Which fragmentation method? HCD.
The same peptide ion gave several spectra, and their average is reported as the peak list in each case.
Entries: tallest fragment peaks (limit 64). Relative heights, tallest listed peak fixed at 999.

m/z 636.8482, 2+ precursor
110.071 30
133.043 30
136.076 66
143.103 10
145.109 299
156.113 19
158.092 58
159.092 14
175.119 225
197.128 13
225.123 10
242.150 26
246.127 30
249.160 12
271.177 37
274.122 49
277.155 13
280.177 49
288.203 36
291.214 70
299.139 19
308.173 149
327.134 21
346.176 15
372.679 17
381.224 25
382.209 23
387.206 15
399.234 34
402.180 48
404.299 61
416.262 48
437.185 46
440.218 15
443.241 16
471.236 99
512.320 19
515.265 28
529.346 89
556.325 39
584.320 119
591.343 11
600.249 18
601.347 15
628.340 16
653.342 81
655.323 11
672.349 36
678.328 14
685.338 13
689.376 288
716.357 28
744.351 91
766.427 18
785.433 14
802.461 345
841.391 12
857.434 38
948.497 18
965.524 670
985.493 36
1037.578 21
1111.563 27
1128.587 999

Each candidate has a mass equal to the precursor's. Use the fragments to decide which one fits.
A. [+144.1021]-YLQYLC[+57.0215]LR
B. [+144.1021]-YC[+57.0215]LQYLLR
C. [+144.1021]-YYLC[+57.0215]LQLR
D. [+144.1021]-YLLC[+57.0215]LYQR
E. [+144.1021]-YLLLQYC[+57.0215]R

Selected: C, [+144.1021]-YYLC[+57.0215]LQLR. Totals of matched b and y ions: 5 for A, 5 for B, 13 for C, 3 for D and 3 for E.

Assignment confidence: firm, 99%
Annotated peaks: imm(C(cam)) at 133.043 | imm(Y) at 136.076 | intact tag at 145.109 | y1-17 at 158.092 | y1 at 175.119 | LQ internal at 242.150 | LC[+57.0215]-28 internal at 246.127 | YL-28 internal at 249.160 | y2-17 at 271.177 | LC[+57.0215] internal at 274.122 | YL internal at 277.155 | a1 at 280.177 | y2 at 288.203 | b1 at 308.173 | LC[+57.0215]L internal at 387.206 | y3-17 at 399.234 | C[+57.0215]LQ internal at 402.180 | y3 at 416.262 | YLC[+57.0215] internal at 437.185 | a2 at 443.241 | b2 at 471.236 | y4-17 at 512.320 | LC[+57.0215]LQ internal at 515.265 | y4 at 529.346 | a3 at 556.325 | b3 at 584.320 | precursor-17(2+) at 628.340 | y5-17 at 672.349 | y5 at 689.376 | a4 at 716.357 | b4 at 744.351 | y6-17 at 785.433 | y6 at 802.461 | b5 at 857.434 | y7-17 at 948.497 | y7 at 965.524 | b6 at 985.493